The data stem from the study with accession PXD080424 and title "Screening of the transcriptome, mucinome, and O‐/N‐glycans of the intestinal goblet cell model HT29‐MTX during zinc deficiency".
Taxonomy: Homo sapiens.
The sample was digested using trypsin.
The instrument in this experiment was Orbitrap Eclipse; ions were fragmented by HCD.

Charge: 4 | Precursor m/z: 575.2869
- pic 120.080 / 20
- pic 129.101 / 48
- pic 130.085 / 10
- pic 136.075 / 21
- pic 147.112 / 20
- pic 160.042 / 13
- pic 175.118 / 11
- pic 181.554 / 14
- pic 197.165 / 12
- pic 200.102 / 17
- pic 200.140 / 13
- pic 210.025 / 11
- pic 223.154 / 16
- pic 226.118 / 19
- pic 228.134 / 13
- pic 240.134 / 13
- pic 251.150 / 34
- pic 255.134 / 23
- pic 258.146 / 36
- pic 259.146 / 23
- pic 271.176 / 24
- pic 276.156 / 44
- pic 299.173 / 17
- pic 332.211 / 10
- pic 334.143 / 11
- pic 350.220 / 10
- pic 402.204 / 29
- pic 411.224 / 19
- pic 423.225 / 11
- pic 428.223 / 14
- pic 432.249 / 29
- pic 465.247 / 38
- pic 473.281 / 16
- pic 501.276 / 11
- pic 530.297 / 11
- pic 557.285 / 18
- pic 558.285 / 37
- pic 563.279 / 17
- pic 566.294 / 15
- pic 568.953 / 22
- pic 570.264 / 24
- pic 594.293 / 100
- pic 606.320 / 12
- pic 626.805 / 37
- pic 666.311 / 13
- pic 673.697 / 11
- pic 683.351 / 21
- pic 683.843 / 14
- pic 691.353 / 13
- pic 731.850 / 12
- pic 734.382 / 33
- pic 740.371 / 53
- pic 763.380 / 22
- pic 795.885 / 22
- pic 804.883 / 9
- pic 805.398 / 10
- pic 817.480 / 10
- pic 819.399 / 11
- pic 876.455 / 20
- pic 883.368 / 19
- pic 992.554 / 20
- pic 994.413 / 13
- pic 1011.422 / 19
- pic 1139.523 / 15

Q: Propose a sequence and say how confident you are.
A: HLVDEPQNLIKQNCDQFEK
ID confidence: 0.99
Close rivals: none

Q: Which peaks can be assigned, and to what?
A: 594.293 = b5, 740.371 = y12^2, 129.101 = y1-18, 276.156 = y2, 465.247 = b4, 626.805 = y10^2, 258.146 = y2-18, 251.150 = b2, 570.264 = y9^2, 568.953 = y14^3, 795.885 = y13-17^2, 683.351 = y11^2, 147.112 = y1, 120.080 = Imm-F, 1011.422 = y8, 883.368 = y7, 226.118 = internal PQ, 223.154 = a2, 566.294 = a5, 1139.523 = y9, 200.140 = internal NL-28, 666.311 = y5, 228.134 = internal NL, 691.353 = b6, 731.850 = y12-17^2, 423.225 = y3, 819.399 = b7, 130.085 = y1-17, 332.211 = b3-18, 350.220 = b3

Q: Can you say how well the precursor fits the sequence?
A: The expected m/z is 575.2850, making the error +3.2 ppm.

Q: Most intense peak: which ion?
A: The ion b5 gives the peak at m/z 594.293; it corresponds to the first 5 residues (HLVDE), charge 1+.